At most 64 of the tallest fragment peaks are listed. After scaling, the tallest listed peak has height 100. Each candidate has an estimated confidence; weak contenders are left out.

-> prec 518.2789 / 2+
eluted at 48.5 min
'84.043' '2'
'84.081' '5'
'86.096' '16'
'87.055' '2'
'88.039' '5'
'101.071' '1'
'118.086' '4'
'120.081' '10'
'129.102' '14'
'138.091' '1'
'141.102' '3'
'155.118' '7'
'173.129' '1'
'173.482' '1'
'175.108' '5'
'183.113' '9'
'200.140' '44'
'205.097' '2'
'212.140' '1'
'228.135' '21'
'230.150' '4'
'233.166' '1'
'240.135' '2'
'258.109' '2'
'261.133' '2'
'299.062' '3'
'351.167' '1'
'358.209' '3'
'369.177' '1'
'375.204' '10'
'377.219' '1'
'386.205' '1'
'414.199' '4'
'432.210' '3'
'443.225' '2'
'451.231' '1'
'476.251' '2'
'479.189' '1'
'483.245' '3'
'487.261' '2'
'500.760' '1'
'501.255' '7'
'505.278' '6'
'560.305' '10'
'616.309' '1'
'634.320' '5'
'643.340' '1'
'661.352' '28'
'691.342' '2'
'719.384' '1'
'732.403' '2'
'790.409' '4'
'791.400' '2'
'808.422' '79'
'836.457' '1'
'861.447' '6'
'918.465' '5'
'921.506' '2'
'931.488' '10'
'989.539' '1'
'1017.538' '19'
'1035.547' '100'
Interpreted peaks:
84.043 → E-H2O immonium
84.081 → K-NH3 immonium
86.096 → L/I immonium
87.055 → a_1
101.071 → Q immonium
118.086 → y_1
120.081 → F immonium
175.108 → y_2
200.140 → a_2
212.140 → internal TK-H2O
228.135 → b_2
230.150 → internal TK
258.109 → internal QE
358.209 → internal TKQ
375.204 → b_3
377.219 → internal FTK
386.205 → internal KQE
414.199 → y_4-H2O
432.210 → y_4
443.225 → internal KQEG
476.251 → b_4
505.278 → internal FTKQ
560.305 → y_5
643.340 → y_6-H2O
661.352 → y_6
732.403 → b_6
790.409 → y_7-H2O
791.400 → y_7-NH3
808.422 → y_7
861.447 → b_7
918.465 → b_8
921.506 → y_8
1035.547 → prec
Peptide: NLFTKQEGV
ID confidence: 0.99
Other contenders: nothing close
Modifications: none; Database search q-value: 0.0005; Protein: Oxysterol-binding protein-related protein 1 (OSBPL1A, Q9BXW6); Taxon: Homo sapiens; Measured neutral mass: 1034.543 Da; Residues the ladder does not order: none

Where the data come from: Sample organism: Homo sapiens. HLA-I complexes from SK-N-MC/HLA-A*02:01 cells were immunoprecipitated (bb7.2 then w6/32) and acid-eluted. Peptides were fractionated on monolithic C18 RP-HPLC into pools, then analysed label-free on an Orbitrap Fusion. Sample details: run type: fraction series; strain: SK-N-MC expressing HLA-A*02:01; material: cells; health: Ewing sarcoma; treatment: untreated; extract: HLA class I peptides (bb7.2 immunoprecipitation); fraction: 8. Protease treatment was omitted before the peptides were measured. Spectra from Orbitrap Fusion.